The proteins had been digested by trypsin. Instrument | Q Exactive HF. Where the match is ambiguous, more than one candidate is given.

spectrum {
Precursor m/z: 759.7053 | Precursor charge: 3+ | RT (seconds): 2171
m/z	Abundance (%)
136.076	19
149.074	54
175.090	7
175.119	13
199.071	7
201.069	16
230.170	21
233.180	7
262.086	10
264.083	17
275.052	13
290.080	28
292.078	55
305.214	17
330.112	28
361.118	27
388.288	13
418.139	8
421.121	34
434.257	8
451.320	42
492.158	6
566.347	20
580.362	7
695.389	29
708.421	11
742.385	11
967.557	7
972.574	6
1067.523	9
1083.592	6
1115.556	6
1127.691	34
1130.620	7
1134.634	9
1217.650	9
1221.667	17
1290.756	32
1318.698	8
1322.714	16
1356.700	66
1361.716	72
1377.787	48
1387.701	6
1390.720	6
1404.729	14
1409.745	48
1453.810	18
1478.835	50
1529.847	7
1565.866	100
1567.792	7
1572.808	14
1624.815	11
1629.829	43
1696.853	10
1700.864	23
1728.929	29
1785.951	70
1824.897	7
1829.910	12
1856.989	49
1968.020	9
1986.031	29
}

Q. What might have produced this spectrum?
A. MC[Carbamidomethyl]EAGYSTSYK[TMTpro]EDK[TMTpro]
Match probability: 99%

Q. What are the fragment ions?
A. 136.076 = immonium Y | 262.086 = int. C[Carbamidomethyl]E-CO | 264.083 = a2 | 290.080 = int. C[Carbamidomethyl]E | 292.078 = b2 | 305.214 = cleaved tag | 361.118 = int. C[Carbamidomethyl]EA | 418.139 = int. C[Carbamidomethyl]EAG | 421.121 = b3 | 451.320 = y1 | 492.158 = b4 | 566.347 = y2 | 695.389 = y3 | 1127.691 = y4 | 1290.756 = y5 | 1377.787 = y6 | 1478.835 = y7 | 1565.866 = y8 | 1728.929 = y9 | 1785.951 = y10 | 1856.989 = y11 | 1968.020 = y12-H2O | 1986.031 = y12

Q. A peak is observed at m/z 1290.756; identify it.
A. The peak at m/z 1290.756 comes from y5, that is, the last 5 residues (YKEDK), charge 1+.